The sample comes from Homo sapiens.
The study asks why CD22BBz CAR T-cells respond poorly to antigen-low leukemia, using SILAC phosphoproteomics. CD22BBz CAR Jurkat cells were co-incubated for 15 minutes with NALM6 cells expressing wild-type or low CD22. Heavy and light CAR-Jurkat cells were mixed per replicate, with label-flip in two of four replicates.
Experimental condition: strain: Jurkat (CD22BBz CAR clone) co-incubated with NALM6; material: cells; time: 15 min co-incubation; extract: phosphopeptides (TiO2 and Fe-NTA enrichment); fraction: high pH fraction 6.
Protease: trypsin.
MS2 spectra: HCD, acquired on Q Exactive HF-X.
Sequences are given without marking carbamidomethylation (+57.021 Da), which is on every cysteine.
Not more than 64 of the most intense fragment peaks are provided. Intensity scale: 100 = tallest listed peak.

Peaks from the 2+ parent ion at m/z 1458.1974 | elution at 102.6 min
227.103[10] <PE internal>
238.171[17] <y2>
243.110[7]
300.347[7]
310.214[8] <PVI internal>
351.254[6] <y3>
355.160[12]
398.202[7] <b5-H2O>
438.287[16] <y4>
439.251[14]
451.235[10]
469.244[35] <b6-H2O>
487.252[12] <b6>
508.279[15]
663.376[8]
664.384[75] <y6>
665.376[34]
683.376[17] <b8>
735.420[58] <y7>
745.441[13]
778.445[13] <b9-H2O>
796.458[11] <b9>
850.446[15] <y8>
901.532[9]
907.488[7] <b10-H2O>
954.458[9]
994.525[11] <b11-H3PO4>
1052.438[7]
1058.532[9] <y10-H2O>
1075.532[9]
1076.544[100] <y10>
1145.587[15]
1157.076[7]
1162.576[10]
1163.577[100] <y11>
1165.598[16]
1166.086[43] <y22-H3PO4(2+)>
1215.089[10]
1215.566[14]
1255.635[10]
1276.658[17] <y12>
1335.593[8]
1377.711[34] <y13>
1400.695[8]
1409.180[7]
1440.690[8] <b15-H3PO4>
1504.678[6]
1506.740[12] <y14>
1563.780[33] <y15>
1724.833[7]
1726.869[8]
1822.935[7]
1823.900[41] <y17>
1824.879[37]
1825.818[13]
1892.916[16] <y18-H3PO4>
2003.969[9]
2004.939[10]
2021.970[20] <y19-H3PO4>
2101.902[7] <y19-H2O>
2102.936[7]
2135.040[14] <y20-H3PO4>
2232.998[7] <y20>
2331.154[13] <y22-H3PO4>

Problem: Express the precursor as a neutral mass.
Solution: With 1.00728 as the proton mass, (m/z − 1.00728) × 2 = 2914.380 Da.

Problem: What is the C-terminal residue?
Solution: K = lysine.

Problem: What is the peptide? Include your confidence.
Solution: SLGTGAPVIES[Phospho]PYGETISPEDAPESISK[Label:2H(4)]
Conf.: high, 99%

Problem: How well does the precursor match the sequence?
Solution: From the calculated m/z, 1458.1910, an error of +4.4 ppm follows.